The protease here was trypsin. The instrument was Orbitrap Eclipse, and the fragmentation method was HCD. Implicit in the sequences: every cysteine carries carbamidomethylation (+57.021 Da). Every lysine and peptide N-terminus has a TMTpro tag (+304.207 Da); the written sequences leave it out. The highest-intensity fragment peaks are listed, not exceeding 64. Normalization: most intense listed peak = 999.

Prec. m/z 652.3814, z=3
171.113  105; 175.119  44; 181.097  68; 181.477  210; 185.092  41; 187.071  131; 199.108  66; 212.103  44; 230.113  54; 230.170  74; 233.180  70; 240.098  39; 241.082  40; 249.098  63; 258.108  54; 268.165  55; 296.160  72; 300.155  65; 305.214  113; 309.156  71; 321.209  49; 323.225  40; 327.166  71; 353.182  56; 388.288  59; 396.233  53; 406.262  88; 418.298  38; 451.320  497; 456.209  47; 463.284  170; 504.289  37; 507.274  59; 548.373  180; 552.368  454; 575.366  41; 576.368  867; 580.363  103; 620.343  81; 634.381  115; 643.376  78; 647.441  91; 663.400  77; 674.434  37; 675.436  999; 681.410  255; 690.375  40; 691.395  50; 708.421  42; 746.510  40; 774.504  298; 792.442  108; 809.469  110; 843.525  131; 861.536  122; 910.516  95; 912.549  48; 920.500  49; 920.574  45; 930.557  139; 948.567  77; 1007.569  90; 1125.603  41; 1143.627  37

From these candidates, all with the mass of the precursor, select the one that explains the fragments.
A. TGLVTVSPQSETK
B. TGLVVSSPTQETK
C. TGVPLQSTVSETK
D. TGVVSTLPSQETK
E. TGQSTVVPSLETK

Candidate B: TGLVVSSPTQETK. b and y ions with a match: 8 for A, 14 for B, 5 for C, 6 for D and 5 for E.

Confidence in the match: very strong
Ions assigned:
675.436: b4
576.368: b3
451.320: y1
552.368: y2
774.504: b5
681.410: y3
548.373: a3
463.284: b2
930.557: b7-H2O
843.525: b6-H2O
861.536: b6
305.214: whole tag
809.469: y4
792.442: y4-NH3
171.113: int GL
910.516: y5
647.441: a4
1007.569: y6
406.262: b1
663.400: y3-H2O
948.567: b7
327.166: int PTQ
309.156: int PTQ-H2O
181.097: int PT-H2O
199.108: int PT
230.113: int TQ
258.108: int QE
396.233: y4-H2O++
456.209: int PTQE
920.574: a7
212.103: int TQ-H2O
185.092: int SP
746.510: a5
240.098: int QE-H2O
504.289: y6++